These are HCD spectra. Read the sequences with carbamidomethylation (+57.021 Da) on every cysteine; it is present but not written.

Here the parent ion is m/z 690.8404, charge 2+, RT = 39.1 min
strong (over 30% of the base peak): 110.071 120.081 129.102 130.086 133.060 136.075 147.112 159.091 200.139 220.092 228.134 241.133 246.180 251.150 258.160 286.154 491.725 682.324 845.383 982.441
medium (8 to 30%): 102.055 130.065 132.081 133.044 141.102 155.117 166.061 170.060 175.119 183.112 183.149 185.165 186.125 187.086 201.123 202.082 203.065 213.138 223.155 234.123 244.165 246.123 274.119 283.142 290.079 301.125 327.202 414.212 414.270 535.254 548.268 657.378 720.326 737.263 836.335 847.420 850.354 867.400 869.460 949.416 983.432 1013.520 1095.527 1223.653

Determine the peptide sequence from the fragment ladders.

The precursor has m/z 690.8404 and charge 2+, which gives a neutral mass of 1379.666 Da.

The y series is read from the C-terminus and starts from water plus a proton (19.018):
y1 147.112: +128.094 = K
y2 246.180: +99.068 = V
y4 535.254: +289.074 = a gap that fits C(+57.02) + E (order open)
y5 682.324: +147.070 = F
y6 845.383: +163.059 = Y
y7 982.441: +137.058 = H
y8 1095.527: +113.086 = L/I
The last y ion falls 285.15 short of MH+, which corresponds to a gap that fits E + R, or V + W (order open)

Sequence with mass gaps: [285.15]LHYF[289.074]VK. L is written for L/I.

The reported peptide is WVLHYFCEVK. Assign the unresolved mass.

WV weighs 285.148, for the gap of 285.15.
C(cam)E weighs 289.073, for the gap of 289.074.
The whole peptide comes to 1379.670 Da, against 1379.666 measured.

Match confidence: 99%
Matched peaks:
102.055  imm E
110.071  imm H
120.081  imm F
129.102  y(1)-H2O
130.086  y(1)-NH3
133.044  imm C(cam)
136.075  imm Y
147.112  y(1)
159.091  imm W
223.155  LH-CO internal
246.180  y(2)
251.150  LH internal
258.160  a(2)
286.154  b(2)
290.079  CE internal
414.212  LHY internal
491.725  y(7)^2+
535.254  y(4)
548.268  y(8)^2+
682.324  y(5)
845.383  y(6)
982.441  y(7)
1095.527  y(8)